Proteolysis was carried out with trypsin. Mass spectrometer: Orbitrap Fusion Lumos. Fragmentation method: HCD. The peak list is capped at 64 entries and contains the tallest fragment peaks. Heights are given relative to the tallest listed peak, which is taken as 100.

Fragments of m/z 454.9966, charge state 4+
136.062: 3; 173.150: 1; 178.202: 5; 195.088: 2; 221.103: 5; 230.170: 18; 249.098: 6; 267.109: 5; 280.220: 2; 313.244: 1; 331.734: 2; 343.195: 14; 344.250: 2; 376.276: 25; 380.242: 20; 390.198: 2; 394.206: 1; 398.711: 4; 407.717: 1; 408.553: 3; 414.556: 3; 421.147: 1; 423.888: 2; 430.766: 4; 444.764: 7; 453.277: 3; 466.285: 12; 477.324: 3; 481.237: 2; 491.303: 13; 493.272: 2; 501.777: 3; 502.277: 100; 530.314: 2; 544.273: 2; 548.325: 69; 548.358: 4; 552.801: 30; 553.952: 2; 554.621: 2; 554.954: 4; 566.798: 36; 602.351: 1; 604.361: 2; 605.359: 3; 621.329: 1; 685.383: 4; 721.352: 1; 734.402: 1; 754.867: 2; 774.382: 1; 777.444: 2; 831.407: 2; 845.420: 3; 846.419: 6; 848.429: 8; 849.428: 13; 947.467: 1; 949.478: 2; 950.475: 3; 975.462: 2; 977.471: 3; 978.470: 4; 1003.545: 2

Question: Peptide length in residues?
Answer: It contains 10 residues.

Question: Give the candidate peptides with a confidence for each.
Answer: {"[TMT6plex]-K[TMT6plex]GDEDEHGDK[TMT6plex]": 0.99}

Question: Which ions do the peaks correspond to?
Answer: 376.276 y(1); 491.303 y(2); 548.325 y(3); 685.383 y(4); 343.195 y(4)++; 407.717 y(5)++; 380.242 b(3)++; 444.764 b(4)++; 1003.545 b(5); 502.277 b(5)++; 566.798 b(6)++; 423.888 b(7)+++; 721.352 b(9)++; 481.237 b(9)+++; 530.314 y(3)-H2O; 398.711 y(5)-H2O++; 493.272 b(5)-H2O++; 195.088 int. HG; 249.098 int. EH-H2O; 267.109 int. EH; 230.170 tag ion

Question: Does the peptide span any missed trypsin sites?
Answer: Missed cleavages: 1; C-terminal to K1.

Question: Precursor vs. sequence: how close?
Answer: Referenced to the computed m/z of 454.9966, the error is +0.1 ppm.